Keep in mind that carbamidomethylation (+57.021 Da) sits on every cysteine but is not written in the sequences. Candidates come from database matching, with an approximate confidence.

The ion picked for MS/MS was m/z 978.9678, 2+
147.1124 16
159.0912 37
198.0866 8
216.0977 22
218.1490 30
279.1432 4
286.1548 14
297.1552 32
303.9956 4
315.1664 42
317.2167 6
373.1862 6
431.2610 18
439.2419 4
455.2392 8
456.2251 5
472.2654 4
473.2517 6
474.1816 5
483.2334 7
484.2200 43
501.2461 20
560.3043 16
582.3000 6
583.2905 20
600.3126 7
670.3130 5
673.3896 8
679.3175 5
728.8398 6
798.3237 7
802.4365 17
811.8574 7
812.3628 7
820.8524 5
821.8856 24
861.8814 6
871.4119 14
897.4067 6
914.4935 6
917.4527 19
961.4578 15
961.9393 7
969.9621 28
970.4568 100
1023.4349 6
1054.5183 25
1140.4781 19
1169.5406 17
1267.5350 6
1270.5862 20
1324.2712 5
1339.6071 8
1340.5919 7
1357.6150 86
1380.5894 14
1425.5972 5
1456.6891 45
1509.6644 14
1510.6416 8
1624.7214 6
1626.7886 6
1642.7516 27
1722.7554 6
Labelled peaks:
- 147.11: y1
- 218.15: y2
- 317.22: y3
- 431.26: y4
- 560.30: y5
- 673.39: y6
- 802.44: y7
- 917.45: y8
- 1054.52: y9
- 1169.54: y10
- 1270.59: y11
- 1357.62: y12
- 679.32: y12(2+)
- 1456.69: y13
- 728.84: y13(2+)
- 1642.75: y14
- 821.89: y14(2+)
- 871.41: y15(2+)
- 216.10: b2
- 315.17: b3
- 501.25: b4
- 600.31: b5
- 820.85: b14(2+)
- 1339.61: y12-18
- 1340.59: y12-17
- 198.09: b2-18
- 297.16: b3-18
- 483.23: b4-18
- 484.22: b4-17
- 582.30: b5-18
- 583.29: b5-17
- 670.31: b6-17
- 1023.43: b9-17
- 1267.54: b11-17
- 1380.59: b12-17
- 1509.66: b13-17
- 811.86: b14-18(2+)
- 1722.76: b15-17
- 861.88: b15-17(2+)
- 897.41: b16-17(2+)
- 473.25: a4
- 969.96: prec-18(2+)
- 970.46: prec-17(2+)
- 286.15: VW internal
- 373.19: SVW internal
- 159.09: imm(W)
- 812.36: b14-18(2+)+i
Candidates, best first: {"QSVWVSTDHDEIENVAK": "99%"}
Elemental formula: C84H129N23O31 | Monoisotopic mass: 1955.9225 Da | Matched intensity: 88% | Bond coverage: 15 of 16 | Neutral mass: 1955.921 Da | Stretches of unproven order: Q1-S2

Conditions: Organism of origin: Homo sapiens. The sample: strain: K562; treatment: none (nuclear proteome); extract: nuclear extract, FASP digest; method: label-free, SAX fractionation; fraction: SAX pH 4. Fragmentation by HCD.